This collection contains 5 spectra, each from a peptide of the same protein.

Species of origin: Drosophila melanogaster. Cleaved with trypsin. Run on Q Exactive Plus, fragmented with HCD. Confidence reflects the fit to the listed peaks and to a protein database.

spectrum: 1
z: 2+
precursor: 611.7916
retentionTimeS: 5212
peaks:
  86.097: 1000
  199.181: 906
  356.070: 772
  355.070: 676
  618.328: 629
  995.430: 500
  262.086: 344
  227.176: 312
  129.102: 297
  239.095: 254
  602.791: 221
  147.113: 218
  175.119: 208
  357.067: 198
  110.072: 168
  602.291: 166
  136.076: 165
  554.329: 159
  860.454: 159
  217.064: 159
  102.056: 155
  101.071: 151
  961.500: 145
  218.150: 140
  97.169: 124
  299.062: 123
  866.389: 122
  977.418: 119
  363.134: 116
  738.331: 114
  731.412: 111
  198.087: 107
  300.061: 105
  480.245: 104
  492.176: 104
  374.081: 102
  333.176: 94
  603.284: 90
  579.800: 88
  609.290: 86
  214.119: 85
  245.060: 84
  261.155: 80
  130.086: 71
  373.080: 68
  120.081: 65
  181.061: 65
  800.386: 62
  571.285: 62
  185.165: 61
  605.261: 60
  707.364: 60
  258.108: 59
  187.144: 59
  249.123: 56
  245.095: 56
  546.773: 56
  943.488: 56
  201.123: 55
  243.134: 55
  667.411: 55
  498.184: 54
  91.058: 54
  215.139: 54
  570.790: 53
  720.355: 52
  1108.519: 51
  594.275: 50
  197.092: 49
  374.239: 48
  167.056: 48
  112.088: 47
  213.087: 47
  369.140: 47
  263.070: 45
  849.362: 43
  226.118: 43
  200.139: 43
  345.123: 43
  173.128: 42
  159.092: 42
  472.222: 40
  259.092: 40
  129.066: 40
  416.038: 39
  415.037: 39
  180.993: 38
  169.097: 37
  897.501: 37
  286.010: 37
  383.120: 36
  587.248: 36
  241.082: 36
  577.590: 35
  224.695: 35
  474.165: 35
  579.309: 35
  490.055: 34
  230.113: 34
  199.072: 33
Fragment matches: [(147.113, "y_1+"), (261.155, "y_2+"), (374.239, "y_3+"), (618.328, "y_5+"), (731.412, "y_6+"), (860.454, "y_7+"), (961.500, "y_8+"), (262.086, "b_2+"), (363.134, "b_3+"), (492.176, "b_4+"), (605.261, "b_5+"), (129.102, "y_1-H2O+"), (130.086, "y_1-NH3+"), (554.329, "y_5-CH4SO+"), (667.411, "y_6-CH4SO+"), (897.501, "y_8-CH4SO+"), (943.488, "y_8-H2O+"), (198.087, "b_2-CH4SO+"), (245.060, "b_2-NH3+"), (345.123, "b_3-H2O+"), (474.165, "b_4-H2O+"), (587.248, "b_5-H2O+"), (602.791, "prec-H2O++"), (603.284, "prec-NH3++"), (472.222, "internal-PM(+15.99)LN"), (86.097, "L/I immonium"), (102.056, "E immonium")]
Leading candidate: M(+15.99)NTEIPM(+15.99)LNK
Match confidence: 99%

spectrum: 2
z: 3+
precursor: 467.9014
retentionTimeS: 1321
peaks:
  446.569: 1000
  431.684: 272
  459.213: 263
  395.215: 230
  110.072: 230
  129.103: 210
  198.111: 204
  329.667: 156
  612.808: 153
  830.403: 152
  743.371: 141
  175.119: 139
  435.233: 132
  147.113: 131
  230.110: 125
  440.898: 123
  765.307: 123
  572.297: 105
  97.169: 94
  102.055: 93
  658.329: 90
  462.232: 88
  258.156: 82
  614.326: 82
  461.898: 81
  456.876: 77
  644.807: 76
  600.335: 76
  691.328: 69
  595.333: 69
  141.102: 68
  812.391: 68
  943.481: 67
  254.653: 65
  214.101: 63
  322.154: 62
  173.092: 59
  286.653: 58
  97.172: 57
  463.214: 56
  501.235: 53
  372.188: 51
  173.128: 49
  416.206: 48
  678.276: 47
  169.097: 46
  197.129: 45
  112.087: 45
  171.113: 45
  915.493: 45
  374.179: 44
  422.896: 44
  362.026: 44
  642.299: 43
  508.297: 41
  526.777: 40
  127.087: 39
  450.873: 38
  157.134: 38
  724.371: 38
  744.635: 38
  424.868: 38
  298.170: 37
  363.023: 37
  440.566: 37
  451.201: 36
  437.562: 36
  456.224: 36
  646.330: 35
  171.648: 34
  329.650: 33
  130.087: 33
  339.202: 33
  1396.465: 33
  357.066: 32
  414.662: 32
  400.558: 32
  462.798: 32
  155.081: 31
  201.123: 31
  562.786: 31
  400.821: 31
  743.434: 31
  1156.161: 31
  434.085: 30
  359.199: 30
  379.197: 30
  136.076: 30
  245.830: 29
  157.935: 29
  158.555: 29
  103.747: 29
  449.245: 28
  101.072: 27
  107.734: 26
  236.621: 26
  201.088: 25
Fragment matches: [(175.119, "y_1+"), (322.154, "y_2+"), (459.213, "y_3+"), (230.110, "y_3++"), (572.297, "y_4+"), (286.653, "y_4++"), (644.807, "y_10++"), (614.326, "b_5+"), (743.371, "b_6+"), (372.188, "b_6++"), (830.403, "b_7+"), (943.481, "b_8+"), (258.156, "y_2-CH4SO+"), (395.215, "y_3-CH4SO+"), (198.111, "y_3-CH4SO++"), (508.297, "y_4-CH4SO+"), (254.653, "y_4-CH4SO++"), (595.333, "y_5-CH4SO+"), (642.299, "y_5-NH3+"), (724.371, "y_6-CH4SO+"), (612.808, "y_10-CH4SO++"), (197.129, "b_2-H2O+"), (812.391, "b_7-H2O+"), (915.493, "a_8+"), (446.569, "prec-CH4SO+++"), (461.898, "prec-H2O+++"), (102.055, "E immonium"), (110.072, "H immonium"), (112.087, "R-NH3 immonium"), (462.232, "prec-H2O+++ isotope")]
Leading candidate: LTRENESLHM(+15.99)R
Match confidence: 99%

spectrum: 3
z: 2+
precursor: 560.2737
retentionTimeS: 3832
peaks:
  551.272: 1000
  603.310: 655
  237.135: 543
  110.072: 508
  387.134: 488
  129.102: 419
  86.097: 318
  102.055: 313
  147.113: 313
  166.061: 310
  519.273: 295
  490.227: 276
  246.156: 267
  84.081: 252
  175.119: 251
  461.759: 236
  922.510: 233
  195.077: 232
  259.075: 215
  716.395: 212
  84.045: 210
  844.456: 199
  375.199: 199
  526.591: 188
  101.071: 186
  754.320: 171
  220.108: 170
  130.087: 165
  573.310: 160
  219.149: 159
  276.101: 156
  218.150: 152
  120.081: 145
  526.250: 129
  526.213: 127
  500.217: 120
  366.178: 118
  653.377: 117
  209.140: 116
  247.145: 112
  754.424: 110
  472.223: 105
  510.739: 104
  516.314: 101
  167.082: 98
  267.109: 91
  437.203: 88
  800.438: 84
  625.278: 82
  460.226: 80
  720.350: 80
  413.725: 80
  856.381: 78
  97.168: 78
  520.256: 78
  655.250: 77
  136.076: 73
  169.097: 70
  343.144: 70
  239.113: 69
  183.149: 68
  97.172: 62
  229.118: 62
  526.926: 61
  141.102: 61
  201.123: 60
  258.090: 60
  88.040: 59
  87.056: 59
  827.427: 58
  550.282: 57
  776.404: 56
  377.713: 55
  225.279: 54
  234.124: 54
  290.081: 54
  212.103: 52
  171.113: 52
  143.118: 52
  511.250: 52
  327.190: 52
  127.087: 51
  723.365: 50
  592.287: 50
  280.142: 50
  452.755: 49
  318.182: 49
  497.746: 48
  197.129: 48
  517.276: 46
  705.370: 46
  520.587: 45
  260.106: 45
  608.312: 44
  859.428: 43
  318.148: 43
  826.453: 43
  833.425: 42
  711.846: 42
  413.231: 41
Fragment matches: [(175.119, "y_1+"), (246.156, "y_2+"), (375.199, "y_3+"), (490.227, "y_4+"), (603.310, "y_5+"), (716.395, "y_6+"), (844.456, "y_7+"), (276.101, "b_2+"), (827.427, "y_7-NH3+"), (413.725, "y_7-H2O++"), (212.103, "b_2-CH4SO+"), (258.090, "b_2-H2O+"), (259.075, "b_2-NH3+"), (387.134, "b_3-NH3+"), (500.217, "b_4-NH3+"), (856.381, "b_7-H2O+"), (101.071, "a_1+"), (551.272, "prec-H2O++"), (84.045, "E-H2O immonium"), (86.097, "L/I immonium"), (88.040, "D immonium"), (102.055, "E immonium")]
Leading candidate: QM(+15.99)QILDEAR
Match confidence: 90%

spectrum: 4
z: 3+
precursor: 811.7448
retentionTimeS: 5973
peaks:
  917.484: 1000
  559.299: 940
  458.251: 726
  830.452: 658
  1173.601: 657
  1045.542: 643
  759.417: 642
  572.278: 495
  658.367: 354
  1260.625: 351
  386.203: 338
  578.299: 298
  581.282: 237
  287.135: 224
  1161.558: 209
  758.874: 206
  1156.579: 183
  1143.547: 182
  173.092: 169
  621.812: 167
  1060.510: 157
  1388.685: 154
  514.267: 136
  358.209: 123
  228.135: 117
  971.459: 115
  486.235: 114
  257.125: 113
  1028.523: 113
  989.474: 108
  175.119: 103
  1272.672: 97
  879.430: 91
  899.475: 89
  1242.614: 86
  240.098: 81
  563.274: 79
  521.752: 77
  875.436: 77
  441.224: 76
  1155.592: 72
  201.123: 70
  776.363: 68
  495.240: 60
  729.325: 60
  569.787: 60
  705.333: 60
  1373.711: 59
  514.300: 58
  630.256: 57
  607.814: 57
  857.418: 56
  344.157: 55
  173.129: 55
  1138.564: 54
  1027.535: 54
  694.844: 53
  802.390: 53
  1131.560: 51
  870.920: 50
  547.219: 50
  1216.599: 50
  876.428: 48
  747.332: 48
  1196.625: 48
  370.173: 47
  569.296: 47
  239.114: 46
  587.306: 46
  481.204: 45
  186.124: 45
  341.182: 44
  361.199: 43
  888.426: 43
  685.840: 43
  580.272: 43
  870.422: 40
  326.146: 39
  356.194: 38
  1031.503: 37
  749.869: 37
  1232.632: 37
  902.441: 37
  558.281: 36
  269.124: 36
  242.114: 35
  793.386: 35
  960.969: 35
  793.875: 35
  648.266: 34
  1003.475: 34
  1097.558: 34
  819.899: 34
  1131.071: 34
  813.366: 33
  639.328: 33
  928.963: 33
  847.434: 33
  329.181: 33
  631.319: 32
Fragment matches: [(175.119, "y_1+"), (361.199, "y_2+"), (458.251, "y_3+"), (559.299, "y_4+"), (658.367, "y_5+"), (759.417, "y_6+"), (830.452, "y_7+"), (917.484, "y_8+"), (1045.542, "y_9+"), (1173.601, "y_10+"), (587.306, "y_10++"), (1272.672, "y_11+"), (1373.711, "y_12+"), (1131.071, "y_21++"), (173.092, "b_2+"), (287.135, "b_3+"), (386.203, "b_4+"), (514.300, "b_5+"), (902.441, "b_9+"), (989.474, "b_10+"), (495.240, "b_10++"), (1060.510, "b_11+"), (1161.558, "b_12+"), (581.282, "b_12++"), (1260.625, "b_13+"), (1388.685, "b_14+"), (694.844, "b_14++"), (758.874, "b_15++"), (802.390, "b_16++"), (888.426, "b_18++"), (441.224, "y_3-NH3+"), (899.475, "y_8-H2O+"), (1027.535, "y_9-H2O+"), (1028.523, "y_9-NH3+"), (514.267, "y_9-H2O++"), (1155.592, "y_10-H2O+"), (1156.579, "y_10-NH3+"), (578.299, "y_10-H2O++"), (269.124, "b_3-H2O+"), (971.459, "b_10-H2O+"), (486.235, "b_10-H2O++"), (521.752, "b_11-H2O++"), (1097.558, "b_12-CH4SO+"), (1143.547, "b_12-H2O+"), (572.278, "b_12-H2O++"), (1196.625, "b_13-CH4SO+"), (1242.614, "b_13-H2O+"), (621.812, "b_13-H2O++"), (685.840, "b_14-H2O++"), (749.869, "b_15-H2O++"), (793.386, "b_16-H2O++"), (793.875, "b_16-NH3++"), (879.430, "b_18-H2O++"), (928.963, "b_19-H2O++"), (358.209, "a_4+"), (1232.632, "a_13+"), (173.129, "internal-TV-CO"), (201.123, "internal-TV"), (228.135, "internal-VQ"), (257.125, "internal-QQ"), (326.146, "internal-QQS-H2O"), (329.181, "internal-TVQ"), (344.157, "internal-QQS"), (356.194, "internal-VQQ"), (547.219, "internal-PM(+15.99)SGSA")]
Leading candidate: TANVKPM(+15.99)SGSATVQQSATVTPWR
Match confidence: 99%

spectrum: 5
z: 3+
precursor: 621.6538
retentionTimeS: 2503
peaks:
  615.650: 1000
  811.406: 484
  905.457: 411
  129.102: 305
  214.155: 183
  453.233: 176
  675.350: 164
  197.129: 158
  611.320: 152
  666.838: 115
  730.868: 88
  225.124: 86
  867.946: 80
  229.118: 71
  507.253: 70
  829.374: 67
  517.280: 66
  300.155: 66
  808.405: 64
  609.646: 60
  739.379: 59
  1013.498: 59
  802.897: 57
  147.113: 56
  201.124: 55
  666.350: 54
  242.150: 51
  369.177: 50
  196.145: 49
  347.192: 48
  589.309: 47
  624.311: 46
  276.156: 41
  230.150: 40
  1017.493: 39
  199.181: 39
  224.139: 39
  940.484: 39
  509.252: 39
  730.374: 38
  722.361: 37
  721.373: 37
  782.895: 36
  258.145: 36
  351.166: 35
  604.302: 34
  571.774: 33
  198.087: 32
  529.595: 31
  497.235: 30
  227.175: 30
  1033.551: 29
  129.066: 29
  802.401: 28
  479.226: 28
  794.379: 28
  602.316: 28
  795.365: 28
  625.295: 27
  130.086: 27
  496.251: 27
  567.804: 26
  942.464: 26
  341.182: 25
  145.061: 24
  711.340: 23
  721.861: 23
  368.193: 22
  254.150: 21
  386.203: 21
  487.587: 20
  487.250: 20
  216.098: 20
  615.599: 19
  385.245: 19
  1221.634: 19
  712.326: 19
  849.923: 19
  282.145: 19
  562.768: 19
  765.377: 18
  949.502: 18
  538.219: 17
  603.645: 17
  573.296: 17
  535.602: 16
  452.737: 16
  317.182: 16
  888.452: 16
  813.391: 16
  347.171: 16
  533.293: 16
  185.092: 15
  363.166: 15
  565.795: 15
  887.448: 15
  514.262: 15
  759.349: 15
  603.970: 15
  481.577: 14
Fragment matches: [(147.113, "y_1+"), (276.156, "y_2+"), (347.192, "y_3+"), (533.293, "y_5+"), (721.373, "y_7+"), (808.405, "y_8+"), (905.457, "y_9+"), (453.233, "y_9++"), (1033.551, "y_10+"), (517.280, "y_10++"), (567.804, "y_11++"), (1221.634, "y_12+"), (611.320, "y_12++"), (675.350, "y_13++"), (739.379, "y_14++"), (782.895, "y_15++"), (811.406, "y_16++"), (867.946, "y_17++"), (242.150, "b_2+"), (386.203, "b_4+"), (514.262, "b_5+"), (129.102, "y_1-H2O+"), (130.086, "y_1-NH3+"), (258.145, "y_2-H2O+"), (602.316, "y_6-H2O+"), (887.448, "y_9-H2O+"), (666.350, "y_13-H2O++"), (666.838, "y_13-NH3++"), (730.374, "y_14-H2O++"), (730.868, "y_14-NH3++"), (802.401, "y_16-H2O++"), (802.897, "y_16-NH3++"), (224.139, "b_2-H2O+"), (225.124, "b_2-NH3+"), (282.145, "b_3-NH3+"), (368.193, "b_4-H2O+"), (369.177, "b_4-NH3+"), (496.251, "b_5-H2O+"), (497.235, "b_5-NH3+"), (624.311, "b_6-H2O+"), (625.295, "b_6-NH3+"), (711.340, "b_7-H2O+"), (712.326, "b_7-NH3+"), (940.484, "b_9-H2O+"), (849.923, "b_17-H2O++"), (214.155, "a_2+"), (615.650, "prec-H2O+++"), (145.061, "internal-GS"), (185.092, "internal-PS"), (198.087, "internal-SQ-H2O"), (216.098, "internal-SQ"), (230.150, "internal-TK"), (300.155, "internal-VAE"), (317.182, "internal-STK"), (888.452, "y_9-H2O+ isotope")]
Leading candidate: QLGSQQSTKPSTSSVAEK
Match confidence: 99%

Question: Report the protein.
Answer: Nucleoprotein TPR (Mgtor, A1Z8P9).